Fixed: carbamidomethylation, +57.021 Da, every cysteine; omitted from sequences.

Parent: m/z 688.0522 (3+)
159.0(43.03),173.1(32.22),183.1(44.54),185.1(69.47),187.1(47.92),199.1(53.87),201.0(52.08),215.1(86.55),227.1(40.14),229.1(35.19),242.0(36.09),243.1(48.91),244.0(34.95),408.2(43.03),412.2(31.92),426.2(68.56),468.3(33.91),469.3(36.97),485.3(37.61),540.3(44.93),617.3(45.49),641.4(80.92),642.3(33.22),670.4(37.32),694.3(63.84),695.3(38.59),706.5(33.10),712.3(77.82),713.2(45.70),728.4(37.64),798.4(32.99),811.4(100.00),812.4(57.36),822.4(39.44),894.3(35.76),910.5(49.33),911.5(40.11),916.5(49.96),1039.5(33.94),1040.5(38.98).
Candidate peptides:
1) EILEQLLEAIVVATNPSGR(+10.01): 99%
Error: +0.1 ppm
Protein's organism: Homo sapiens
Observed mass: 2061.135 Da
Order not fixed by the main ion series: E1-I2, L3-E4, Q5-A9, I10-V11, P16-S17
Matched peaks:
185.1,y1
242.0,y2
426.2,y4
540.3,y5
641.4,y6
712.3,y7
811.4,y8
243.1,b2
485.3,b4
1039.5,b9
215.1,a2
910.5,y9 or y17++
642.3,y6 13C
713.2,y7 13C
812.4,y8 13C

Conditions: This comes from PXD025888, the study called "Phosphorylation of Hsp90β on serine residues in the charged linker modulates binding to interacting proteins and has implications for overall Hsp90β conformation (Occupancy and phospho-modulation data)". The sample derives from Homo sapiens. Which instrument? Orbitrap Fusion. The fragment scans are low resolution (about ±0.5 m/z).